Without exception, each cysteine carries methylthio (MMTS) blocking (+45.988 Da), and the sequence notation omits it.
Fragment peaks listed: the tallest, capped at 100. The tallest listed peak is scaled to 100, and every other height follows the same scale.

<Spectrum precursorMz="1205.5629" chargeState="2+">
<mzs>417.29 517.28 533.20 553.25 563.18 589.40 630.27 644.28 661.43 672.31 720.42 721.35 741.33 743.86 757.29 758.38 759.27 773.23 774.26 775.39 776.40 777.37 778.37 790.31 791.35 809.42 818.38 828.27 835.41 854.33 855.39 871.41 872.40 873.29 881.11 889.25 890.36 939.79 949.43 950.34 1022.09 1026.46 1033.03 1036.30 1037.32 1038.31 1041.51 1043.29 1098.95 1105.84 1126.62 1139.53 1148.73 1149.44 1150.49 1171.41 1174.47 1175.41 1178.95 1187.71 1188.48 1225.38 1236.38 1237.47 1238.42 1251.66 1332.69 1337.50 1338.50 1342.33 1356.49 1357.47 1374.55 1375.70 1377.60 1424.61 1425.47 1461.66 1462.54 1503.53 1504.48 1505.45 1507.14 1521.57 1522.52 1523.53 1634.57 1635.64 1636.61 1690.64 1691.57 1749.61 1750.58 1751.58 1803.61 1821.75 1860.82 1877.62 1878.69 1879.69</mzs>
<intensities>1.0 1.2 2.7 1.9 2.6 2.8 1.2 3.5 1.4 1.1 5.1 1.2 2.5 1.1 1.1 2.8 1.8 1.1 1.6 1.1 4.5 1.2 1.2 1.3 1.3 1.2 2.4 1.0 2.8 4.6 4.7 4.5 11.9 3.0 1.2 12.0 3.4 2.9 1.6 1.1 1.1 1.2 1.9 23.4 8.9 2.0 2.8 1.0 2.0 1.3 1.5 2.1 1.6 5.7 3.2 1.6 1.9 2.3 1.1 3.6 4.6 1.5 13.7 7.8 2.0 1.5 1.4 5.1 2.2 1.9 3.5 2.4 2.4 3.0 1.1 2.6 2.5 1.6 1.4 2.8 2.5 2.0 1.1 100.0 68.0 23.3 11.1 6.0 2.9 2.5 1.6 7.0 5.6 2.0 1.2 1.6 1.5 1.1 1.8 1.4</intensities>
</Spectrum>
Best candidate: NVDGFQDLPSTSISNDMSEVVR (0.99)
Formula: C100H160N28O39S | Theoretical neutral mass: 2409.1118 Da | Error: -0.2 ppm | Matched intensity: 72% | Cleavages seen: 14 of 21 | Stretches of unproven order: N1-V2, G4-F5, S14-N15, S18-R22
Ions assigned:
533.20 → b5
589.40 → y5
644.28 → b6-NH3
720.42 → y6
721.35 → y6 M+1
776.40 → b7
777.37 → b7 M+1
835.41 → y7
871.41 → b8-H2O
872.40 → b8-NH3
873.29 → b8-NH3 M+1
889.25 → b8
890.36 → b8 M+1
1036.30 → y9
1037.32 → y9 M+1
1041.51 → y19 2+
1098.95 → y20 2+
1149.44 → y10
1150.49 → y10 M+1
1236.38 → y11
1237.47 → y11 M+1
1337.50 → y12
1338.50 → y12 M+1
1356.49 → b13-H2O
1374.55 → b13
1424.61 → y13
1425.47 → y13 M+1
1503.53 → y14-H2O
1521.57 → y14
1522.52 → y14 M+1
1634.57 → y15
1635.64 → y15 M+1
1690.64 → b16
1691.57 → b16 M+1
1749.61 → y16
1750.58 → y16 M+1

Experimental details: The sample material stems from Bemisia tabaci. Conditions of this sample: material: whole adult insects; medium: cotton seedlings. Peptides were generated by digestion with trypsin. Measurements were performed with LTQ Orbitrap Velos as the instrument. Low-resolution MS/MS; allow 0.5 m/z on fragment masses.